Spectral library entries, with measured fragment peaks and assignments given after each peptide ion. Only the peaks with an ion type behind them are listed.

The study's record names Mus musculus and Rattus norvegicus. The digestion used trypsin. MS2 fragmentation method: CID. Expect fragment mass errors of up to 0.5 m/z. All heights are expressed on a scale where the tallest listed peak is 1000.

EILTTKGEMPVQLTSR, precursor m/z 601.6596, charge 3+
[363.22, 198] y3 | [400.69, 602] y7^2 | [439.30, 113] b4-18 | [466.31, 143] y8^2 | [476.25, 398] y4
[604.32, 498] y5 | [673.75, 256] y12^2 | [703.37, 202] y6 | [720.80, 155] b13^2 | [724.35, 641] y13^2
[780.83, 1000] y14^2 | [800.50, 455] y7 | [854.49, 380] b8-18 | [985.47, 744] b9-18
Confidence in the match: firm

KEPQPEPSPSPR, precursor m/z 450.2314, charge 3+
[311.65, 73] y6-18^2 | [320.67, 767] y6^2 | [341.17, 228] y3-18 | [355.18, 782] b3 or b6^2 | [456.24, 239] y4
[483.24, 633] b4 | [484.28, 52] b4 iso1 | [543.36, 69] y5 | [622.33, 198] y6-18 | [640.36, 1000] y6
[709.33, 438] b6
Confidence in the match: firm

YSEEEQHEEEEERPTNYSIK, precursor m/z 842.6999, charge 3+
[554.39, 411] y9^2 | [683.36, 314] y11^2 | [710.44, 211] b11^2 | [716.37, 249] y17^3 | [747.92, 494] y12^2
[759.48, 338] y18^3 | [788.48, 683] y19^3 | [812.51, 499] y13^2 | [872.10, 168] y14-18^2 | [880.97, 1000] y14^2
[944.83, 174] y15^2 | [1009.32, 548] y16^2 or b16^2 | [1032.50, 145] b8 | [1074.13, 570] y17^2 | [1134.21, 464] b18^2
[1138.75, 362] y18^2 | [1181.74, 316] b19-18^2 or y19^2 | [1190.73, 241] b19^2
Confidence in the match: firm